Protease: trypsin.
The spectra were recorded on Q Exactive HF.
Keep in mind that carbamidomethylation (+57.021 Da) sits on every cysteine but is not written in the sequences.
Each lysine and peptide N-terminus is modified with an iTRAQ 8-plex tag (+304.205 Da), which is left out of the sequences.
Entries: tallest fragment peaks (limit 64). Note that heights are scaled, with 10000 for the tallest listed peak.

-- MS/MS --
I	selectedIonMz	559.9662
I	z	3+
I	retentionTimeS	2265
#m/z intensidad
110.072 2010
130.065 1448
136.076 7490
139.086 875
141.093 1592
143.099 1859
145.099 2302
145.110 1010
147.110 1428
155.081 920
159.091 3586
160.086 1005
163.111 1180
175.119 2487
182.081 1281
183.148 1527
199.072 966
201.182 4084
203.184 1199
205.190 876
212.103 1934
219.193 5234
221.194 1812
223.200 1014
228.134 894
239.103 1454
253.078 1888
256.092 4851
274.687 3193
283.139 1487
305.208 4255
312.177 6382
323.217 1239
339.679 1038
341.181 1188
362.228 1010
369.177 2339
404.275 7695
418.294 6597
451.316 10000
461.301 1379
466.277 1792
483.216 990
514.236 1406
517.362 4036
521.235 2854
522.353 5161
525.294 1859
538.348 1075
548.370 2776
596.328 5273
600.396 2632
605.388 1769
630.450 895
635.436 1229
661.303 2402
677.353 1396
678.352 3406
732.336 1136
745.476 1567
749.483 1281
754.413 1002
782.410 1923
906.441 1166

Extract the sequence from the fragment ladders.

With m/z 559.9662 and charge 3+, the precursor has a neutral mass of 1676.877 Da.

y-ion series, C-terminus onward, starting at 19.018 (water plus a proton):
y1 175.119: +156.101 = R
y2 312.177: +137.058 = H
y4 514.236: +202.059 = tentatively A + M, or D + S, order unknown
y5 661.303: +147.067 = F
y6 732.336: +71.033 = A
Gap from the last y ion to MH+: 945.55 = unidentified residues

The b series is read from the N-terminus and starts from a proton (1.007):
b1 418.294: +417.287 = L/I with the terminal +304.21
b2 517.362: +99.068 = V
b3 630.450: +113.088 = L/I
b4 745.476: +115.026 = D

Across the two ladders, b 745.476 to the complement of y 732.336: 201.08 = tentatively N + S, order unknown

Sequence with mass gaps: LVLD<gap 201.08>AF<gap 202.059>HR. Each L may be isoleucine.

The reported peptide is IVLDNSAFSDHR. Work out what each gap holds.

NS accounts for the 201.08 gap (calc. 201.075).
SD accounts for the 202.059 gap (calc. 202.059).
Its calculated mass is 1676.879 Da, and the precursor gives 1676.877.

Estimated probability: 99%
Peak labels: y(1) at 175.119 | y(2) at 312.177 | y(4) at 514.236 | y(5) at 661.303 | y(6) at 732.336 | b(1) at 418.294 | b(2) at 517.362 | b(3) at 630.450 | b(4) at 745.476 | Imm-H at 110.072